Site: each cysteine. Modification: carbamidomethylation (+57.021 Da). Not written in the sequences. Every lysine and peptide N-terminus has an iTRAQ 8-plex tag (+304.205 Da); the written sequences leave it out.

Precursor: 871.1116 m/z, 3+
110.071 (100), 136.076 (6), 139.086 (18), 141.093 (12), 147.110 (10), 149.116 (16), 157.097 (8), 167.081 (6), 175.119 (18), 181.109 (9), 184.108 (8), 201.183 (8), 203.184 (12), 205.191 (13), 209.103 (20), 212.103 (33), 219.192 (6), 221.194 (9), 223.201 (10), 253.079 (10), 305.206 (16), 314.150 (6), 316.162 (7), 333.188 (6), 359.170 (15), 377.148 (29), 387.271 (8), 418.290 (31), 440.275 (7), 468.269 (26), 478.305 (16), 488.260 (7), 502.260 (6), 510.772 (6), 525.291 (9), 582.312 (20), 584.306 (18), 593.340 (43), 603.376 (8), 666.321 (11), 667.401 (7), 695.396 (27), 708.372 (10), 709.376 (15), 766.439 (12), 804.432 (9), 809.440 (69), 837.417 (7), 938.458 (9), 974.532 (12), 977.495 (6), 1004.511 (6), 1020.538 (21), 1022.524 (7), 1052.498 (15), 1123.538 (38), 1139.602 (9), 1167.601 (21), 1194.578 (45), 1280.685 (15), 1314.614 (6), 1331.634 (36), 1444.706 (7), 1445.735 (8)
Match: YGGINPNFIHAANTEDFLTGR
Match confidence: 99%
Molecular formula: C110[13C]7H175N32[15N]O35; Precursor mass error: -0.1 ppm; Matched intensity: 65%; Backbone bonds with an ion: 17 of 20; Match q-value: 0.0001; Taxon: Penaeus vannamei; Observed mass: 2610.313 Da; Termini: one end was not made by the enzyme; Stretches of unproven order: P6-N7, F17-L18, T19-G20
Assignments:
ion	m/z
immonium H	110.071
immonium Y	136.076
y1	175.119
internal HA-CO	181.109
internal NP-CO	184.108
internal HA	209.103
internal NP	212.103
y3-NH3	316.162
y3	333.188
internal PNF	359.170
a1	440.275
b1	468.269
b2	525.291
b3	582.312
y5	593.340
y12(2+)	666.321
b4	695.396
y6	708.372
b10(2+)	709.376
b5	809.440
y7	837.417
y8	938.458
b7	1020.538
y9	1052.498
y10	1123.538
b8	1167.601
y11	1194.578
b9	1280.685
y12-NH3	1314.614
y12	1331.634
y13	1444.706

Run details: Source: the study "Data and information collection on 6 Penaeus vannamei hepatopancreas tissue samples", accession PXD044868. The sample under study is from Penaeus vannamei. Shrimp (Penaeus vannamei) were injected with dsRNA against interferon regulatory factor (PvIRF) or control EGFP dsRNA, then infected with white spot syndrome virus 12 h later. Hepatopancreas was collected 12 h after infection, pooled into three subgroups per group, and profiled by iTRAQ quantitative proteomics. The digestion used trypsin. What were the spectra measured on? Q Exactive HF.